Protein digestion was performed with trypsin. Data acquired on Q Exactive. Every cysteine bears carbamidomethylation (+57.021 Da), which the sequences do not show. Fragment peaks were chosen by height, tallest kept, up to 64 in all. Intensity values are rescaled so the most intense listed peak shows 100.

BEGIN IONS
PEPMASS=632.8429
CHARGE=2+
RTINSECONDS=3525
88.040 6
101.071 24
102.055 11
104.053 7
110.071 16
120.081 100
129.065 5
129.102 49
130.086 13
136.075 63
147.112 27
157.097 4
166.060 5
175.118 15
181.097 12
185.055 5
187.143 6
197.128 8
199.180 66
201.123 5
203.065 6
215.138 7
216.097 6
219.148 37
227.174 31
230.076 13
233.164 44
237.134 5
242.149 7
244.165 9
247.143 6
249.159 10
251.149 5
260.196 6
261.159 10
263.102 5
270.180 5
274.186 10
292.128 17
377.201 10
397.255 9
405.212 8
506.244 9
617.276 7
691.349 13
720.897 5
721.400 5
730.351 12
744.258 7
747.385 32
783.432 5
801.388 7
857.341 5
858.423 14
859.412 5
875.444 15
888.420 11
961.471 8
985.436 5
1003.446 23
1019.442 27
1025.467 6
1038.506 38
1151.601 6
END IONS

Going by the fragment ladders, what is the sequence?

For precursor m/z 632.8429 and charge 2+: neutral mass 1263.671 Da.

The y series goes from the C-terminus, and its starting value is water plus a proton (19.018):
y1 147.112: +128.094 = K
y3 377.201: +230.089 = a gap (could be E + T, or M + V, in either order)
y4 506.244: +129.043 = E
y6 747.385: +241.141 = a gap (could be L/I + Q, in either order)
y7 875.444: +128.059 = Q
y8 1038.506: +163.062 = Y
Difference between MH+ and the last y ion: 226.17 = possibly L/I + L/I

From these steps alone: (226.17 Da)YQ(241.141 Da)E(230.089 Da)K.

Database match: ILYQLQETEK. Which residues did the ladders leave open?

IL weighs 226.168, for the gap of 226.17.
LQ weighs 241.143, for the gap of 241.141.
TE weighs 230.090, for the gap of 230.089.
Peptide mass: 1263.671 Da (calculated).

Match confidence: near certain, 99%
Fragment annotation: 101.071 imm Q | 102.055 imm E | 129.102 y1-H2O | 130.086 y1-NH3 | 136.075 imm Y | 147.112 y1 | 199.180 a2 | 227.174 b2 | 377.201 y3 | 405.212 LYQ internal | 506.244 y4 | 617.276 y5-NH3 | 747.385 y6 | 858.423 y7-NH3 | 875.444 y7 | 1038.506 y8